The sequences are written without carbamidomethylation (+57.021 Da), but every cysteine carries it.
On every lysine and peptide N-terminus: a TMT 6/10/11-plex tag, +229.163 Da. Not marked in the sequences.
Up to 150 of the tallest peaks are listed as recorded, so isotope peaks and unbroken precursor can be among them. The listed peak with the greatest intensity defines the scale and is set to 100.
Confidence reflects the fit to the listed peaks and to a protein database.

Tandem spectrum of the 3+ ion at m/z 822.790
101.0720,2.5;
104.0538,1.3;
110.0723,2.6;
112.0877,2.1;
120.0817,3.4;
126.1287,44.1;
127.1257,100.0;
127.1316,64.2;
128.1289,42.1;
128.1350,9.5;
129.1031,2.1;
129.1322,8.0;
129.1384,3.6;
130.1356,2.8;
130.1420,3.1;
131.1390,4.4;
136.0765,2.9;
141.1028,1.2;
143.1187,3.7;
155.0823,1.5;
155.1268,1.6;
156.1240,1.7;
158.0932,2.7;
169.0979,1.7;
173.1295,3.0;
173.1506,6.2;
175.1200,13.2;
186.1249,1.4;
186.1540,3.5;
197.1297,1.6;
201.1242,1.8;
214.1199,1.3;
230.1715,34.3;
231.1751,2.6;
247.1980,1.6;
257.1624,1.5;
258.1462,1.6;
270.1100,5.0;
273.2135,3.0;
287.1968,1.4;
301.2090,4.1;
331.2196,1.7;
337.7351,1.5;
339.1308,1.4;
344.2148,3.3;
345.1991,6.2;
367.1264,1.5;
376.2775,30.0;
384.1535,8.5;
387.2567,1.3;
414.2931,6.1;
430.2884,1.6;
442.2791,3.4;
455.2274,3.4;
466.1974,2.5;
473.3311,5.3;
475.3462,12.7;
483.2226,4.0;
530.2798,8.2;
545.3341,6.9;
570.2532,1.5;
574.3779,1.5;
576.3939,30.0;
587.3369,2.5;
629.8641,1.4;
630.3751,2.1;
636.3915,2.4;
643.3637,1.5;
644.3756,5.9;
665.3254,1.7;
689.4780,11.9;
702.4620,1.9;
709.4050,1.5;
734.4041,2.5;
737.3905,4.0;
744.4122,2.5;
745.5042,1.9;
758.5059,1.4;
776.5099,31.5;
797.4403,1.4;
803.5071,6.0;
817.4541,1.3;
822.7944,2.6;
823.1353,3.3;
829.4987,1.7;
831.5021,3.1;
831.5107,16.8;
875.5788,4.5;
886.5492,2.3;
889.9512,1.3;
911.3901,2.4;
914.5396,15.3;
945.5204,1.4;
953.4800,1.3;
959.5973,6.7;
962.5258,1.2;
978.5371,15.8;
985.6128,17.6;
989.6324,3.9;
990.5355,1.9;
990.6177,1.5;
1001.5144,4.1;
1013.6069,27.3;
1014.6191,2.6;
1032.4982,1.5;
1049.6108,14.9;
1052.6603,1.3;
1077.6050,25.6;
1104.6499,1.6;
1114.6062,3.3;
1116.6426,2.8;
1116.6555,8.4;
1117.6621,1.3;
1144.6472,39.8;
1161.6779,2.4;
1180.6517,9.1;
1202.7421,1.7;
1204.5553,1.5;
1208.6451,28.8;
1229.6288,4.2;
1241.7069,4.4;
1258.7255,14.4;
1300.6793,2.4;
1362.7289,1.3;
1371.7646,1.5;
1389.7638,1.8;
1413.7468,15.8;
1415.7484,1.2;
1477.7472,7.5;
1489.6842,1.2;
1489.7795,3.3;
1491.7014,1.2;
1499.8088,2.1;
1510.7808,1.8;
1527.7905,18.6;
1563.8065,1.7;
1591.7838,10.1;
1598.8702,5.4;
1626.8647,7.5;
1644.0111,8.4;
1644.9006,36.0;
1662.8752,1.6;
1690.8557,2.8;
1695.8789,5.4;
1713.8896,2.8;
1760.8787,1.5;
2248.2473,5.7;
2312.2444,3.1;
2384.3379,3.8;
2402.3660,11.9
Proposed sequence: DKEM[+15.9949]VMPGDNVSITVK
Posterior probability: 0.99
Theoretical neutral mass: 2465.3478 Da
Cleavages seen: 15 of 15
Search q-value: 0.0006
Taxon: Cupriavidus necator
Residues whose order the peaks leave open: none
Peak identities: 104.0538 (Imm-M), 126.1287 (reporter), 127.1257 (reporter), 127.1316 (reporter), 128.1289 (reporter), 128.1350 (reporter), 129.1322 (reporter), 129.1384 (reporter), 130.1356 (reporter), 130.1420 (reporter), 131.1390 (reporter), 230.1715 (tag ion), 231.1751 (tag ion isotope), 270.1100 (int. PGD), 345.1991 (b1), 376.2775 (y1), 384.1535 (int. PGDN), 475.3462 (y2), 483.2226 (int. PGDNV), 570.2532 (int. PGDNVS), 576.3939 (y3), 629.8641 (y10 2+), 689.4780 (y4), 702.4620 (b2), 758.5059 (y5-H2O), 776.5099 (y5), 803.5071 (a3), 822.7944 (precursor 3+), 823.1353 (precursor 3+ isotope), 831.5021 (b3), 875.5788 (y6), 914.5396 (b4-CH4SO), 978.5371 (b4), 1013.6069 (b5-CH4SO), 1014.6191 (b5-CH4SO isotope), 1049.6108 (a5), 1077.6050 (b5), 1104.6499 (y8), 1144.6472 (y9-NH3), 1161.6779 (y9), 1180.6517 (a6), 1208.6451 (b6), 1241.7069 (y10-NH3), 1258.7255 (y10), 1362.7289 (b8), 1371.7646 (y11-H2O), 1389.7638 (y11), 1413.7468 (b9-CH4SO), 1477.7472 (b9), 1527.7905 (b10-CH4SO), 1563.8065 (a10), 1591.7838 (b10), 1626.8647 (b11-CH4SO), 1662.8752 (a11), 1690.8557 (b11), 1713.8896 (b12-CH4SO), 1760.8787 (b12-NH3)

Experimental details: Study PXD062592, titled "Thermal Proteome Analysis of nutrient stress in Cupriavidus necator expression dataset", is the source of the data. The sample originates from Cupriavidus necator H16. Recorded for this sample: strain: H16; material: cells. The sample was digested using trypsin. The mass spectrometer used for acquisition was Q Exactive. Peaks come from MaxQuant's processed lists, in which most multiply charged fragments are given as 1+.